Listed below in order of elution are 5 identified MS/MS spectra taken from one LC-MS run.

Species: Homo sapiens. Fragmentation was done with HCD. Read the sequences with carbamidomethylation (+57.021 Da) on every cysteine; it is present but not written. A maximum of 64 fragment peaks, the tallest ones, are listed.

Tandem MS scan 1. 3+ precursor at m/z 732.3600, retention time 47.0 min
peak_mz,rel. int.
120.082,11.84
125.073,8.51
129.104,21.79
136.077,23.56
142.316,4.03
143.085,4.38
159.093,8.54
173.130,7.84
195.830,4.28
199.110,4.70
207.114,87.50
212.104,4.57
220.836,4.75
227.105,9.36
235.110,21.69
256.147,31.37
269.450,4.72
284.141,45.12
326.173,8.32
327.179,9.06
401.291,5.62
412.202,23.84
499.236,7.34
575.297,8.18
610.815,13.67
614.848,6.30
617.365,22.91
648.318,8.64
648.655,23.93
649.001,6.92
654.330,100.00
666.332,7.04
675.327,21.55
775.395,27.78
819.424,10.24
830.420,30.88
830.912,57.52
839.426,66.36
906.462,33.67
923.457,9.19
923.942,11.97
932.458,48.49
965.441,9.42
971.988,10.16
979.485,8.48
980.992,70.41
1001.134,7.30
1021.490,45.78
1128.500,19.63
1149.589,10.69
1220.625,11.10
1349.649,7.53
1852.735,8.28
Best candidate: SFPWQSLEAKLRDSSDSEL (90%)
Monoisotopic mass: 2194.0542 Da
Assignments: y9 (1021.490); y10 (1149.589); y10^2 (575.297); y11 (1220.625); y11^2 (610.815); y14^2 (775.395); y15^2 (839.426); y16^2 (932.458); y17^2 (980.992); y17^3 (654.330); b2 (235.110); y12-18^2 (666.332); y15-18^2 (830.420); y15-17^2 (830.912); y16-18^2 (923.457); y17-18^2 (971.988); a2 (207.114); internal-PW-28 (256.147); internal-PW (284.141); internal-PWQ (412.202); internal-PWQS (499.236); imm F (120.082); imm W (159.093)

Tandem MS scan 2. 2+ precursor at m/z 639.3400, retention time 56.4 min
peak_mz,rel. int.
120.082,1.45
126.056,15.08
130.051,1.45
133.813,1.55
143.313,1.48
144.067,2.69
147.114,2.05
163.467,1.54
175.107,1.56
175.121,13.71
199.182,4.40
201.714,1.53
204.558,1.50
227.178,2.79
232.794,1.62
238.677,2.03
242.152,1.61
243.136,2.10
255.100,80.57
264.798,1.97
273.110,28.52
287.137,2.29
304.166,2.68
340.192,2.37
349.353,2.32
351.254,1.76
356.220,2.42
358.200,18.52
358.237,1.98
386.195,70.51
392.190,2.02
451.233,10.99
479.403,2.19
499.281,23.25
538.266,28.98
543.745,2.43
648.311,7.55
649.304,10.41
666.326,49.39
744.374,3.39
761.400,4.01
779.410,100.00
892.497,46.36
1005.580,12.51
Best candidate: [Acetyl]-TELLLQSFER (90%)
Monoisotopic mass: 1276.6663 Da
Assignments: y1 (175.121); y2 (304.166); y3 (451.233); y4 (538.266); y5 (666.326); y6 (779.410); y7 (892.497); y8 (1005.580); b1 (144.067); b2 (273.110); b3 (386.195); b4 (499.281); y2-17 (287.137); y5-18 (648.311); y5-17 (649.304); y6-18 (761.400); b2-18 (255.100); a3 (358.200); internal-LL-28 (199.182); internal-LL (227.178); internal-LQ (242.152); internal-EL (243.136); internal-ELL (356.220); imm F (120.082)

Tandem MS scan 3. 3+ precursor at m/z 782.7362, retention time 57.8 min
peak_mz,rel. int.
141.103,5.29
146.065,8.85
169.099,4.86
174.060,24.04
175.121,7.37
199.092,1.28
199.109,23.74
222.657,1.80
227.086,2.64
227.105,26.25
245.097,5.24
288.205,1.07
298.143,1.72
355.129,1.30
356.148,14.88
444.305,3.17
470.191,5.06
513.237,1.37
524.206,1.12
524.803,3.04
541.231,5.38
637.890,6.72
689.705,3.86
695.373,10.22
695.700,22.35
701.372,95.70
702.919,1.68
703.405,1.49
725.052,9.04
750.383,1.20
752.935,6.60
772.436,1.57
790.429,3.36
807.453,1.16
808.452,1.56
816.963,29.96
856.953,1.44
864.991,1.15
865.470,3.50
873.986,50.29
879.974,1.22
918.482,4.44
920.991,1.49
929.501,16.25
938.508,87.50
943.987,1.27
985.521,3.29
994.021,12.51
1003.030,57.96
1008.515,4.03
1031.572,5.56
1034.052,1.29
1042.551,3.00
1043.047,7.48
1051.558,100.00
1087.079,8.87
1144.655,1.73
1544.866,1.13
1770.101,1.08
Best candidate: [Acetyl]-MAPEENAGTELLLQSLERRF (99%)
Monoisotopic mass: 2345.1685 Da
Assignments: y6 (807.453); y8^2 (524.803); y10^2 (637.890); y12^2 (752.935); y14^2 (816.963); y15^2 (873.986); y16^2 (938.508); y17^2 (1003.030); y18^2 (1051.558); y18^3 (701.372); y19^2 (1087.079); y19^3 (725.052); b1 (174.060); b2 (245.097); y6-17 (790.429); y7-17 (918.482); y8-17 (1031.572); y9-17 (1144.655); y13-17 (1544.866); y13-18^2 (772.436); y14-17^2 (808.452); y15-17^2 (865.470); y16-18^2 (929.501); y17-18^2 (994.021); y18-18^2 (1042.551); y18-17^2 (1043.047); b2-18 (227.086); a1 (146.065); internal-AP-28 (141.103); internal-AP (169.099); internal-PE-28 (199.109); internal-PE (227.105); internal-APE (298.143); internal-PEE (356.148); internal-PEEN (470.191); internal-PEENA (541.231)

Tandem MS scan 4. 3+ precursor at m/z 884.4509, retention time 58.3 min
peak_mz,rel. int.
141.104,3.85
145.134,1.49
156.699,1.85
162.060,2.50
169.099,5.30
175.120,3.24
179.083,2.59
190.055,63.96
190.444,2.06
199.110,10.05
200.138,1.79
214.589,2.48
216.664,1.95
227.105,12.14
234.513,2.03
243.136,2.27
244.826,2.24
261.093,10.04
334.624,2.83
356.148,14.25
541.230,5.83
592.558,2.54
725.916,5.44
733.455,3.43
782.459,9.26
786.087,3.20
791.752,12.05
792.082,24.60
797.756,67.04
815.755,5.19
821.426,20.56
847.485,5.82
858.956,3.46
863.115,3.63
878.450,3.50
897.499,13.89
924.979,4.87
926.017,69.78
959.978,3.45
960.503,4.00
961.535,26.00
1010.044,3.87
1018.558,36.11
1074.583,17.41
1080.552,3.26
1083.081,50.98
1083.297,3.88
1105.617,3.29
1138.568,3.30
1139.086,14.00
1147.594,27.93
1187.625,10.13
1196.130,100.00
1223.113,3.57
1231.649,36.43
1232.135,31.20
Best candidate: [Acetyl]-M[Oxidation]APEENAGTELLLQSFERRFLAA (99%)
Monoisotopic mass: 2650.3061 Da
Assignments: y6 (733.455); y12^2 (725.916); y13^2 (782.459); y15^2 (897.499); y16^2 (926.017); y17^2 (961.535); y18^2 (1018.558); y19^2 (1083.081); y20^2 (1147.594); y21^2 (1196.130); y21^3 (797.756); y22^2 (1231.649); b1 (190.055); b2 (261.093); y18-17^2 (1010.044); y20-17^2 (1139.086); y21-17^2 (1187.625); a1 (162.060); parent-64^3 (863.115); parent-18^3 (878.450); internal-AP-28 (141.104); internal-AP (169.099); internal-PE-28 (199.110); internal-PE (227.105); internal-EL (243.136); internal-PEE (356.148); internal-PEENA (541.230)

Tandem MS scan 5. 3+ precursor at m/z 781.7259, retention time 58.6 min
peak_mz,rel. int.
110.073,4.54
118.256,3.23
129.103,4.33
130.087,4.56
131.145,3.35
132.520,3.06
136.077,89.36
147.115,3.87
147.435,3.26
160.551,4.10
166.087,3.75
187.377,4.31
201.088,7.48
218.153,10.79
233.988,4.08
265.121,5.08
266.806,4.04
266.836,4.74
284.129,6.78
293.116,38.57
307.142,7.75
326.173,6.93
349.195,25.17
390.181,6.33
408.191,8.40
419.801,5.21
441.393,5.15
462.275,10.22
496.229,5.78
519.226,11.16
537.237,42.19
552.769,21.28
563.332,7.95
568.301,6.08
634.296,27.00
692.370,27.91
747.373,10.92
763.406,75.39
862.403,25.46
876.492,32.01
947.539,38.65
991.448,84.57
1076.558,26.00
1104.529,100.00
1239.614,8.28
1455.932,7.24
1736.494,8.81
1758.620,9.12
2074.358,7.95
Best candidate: [Acetyl]-VHTEPLDELYEVLAETLMAK (85%)
Monoisotopic mass: 2342.1716 Da
Assignments: y1 (147.115); y2 (218.153); y3 (349.195); y4 (462.275); y5 (563.332); y6 (692.370); y7 (763.406); y8 (876.492); b9 (1076.558); b10 (1239.614); y1-18 (129.103); y1-17 (130.087); internal-PLD (326.173); internal-PLDEL (568.301); imm H (110.073); imm Y (136.077)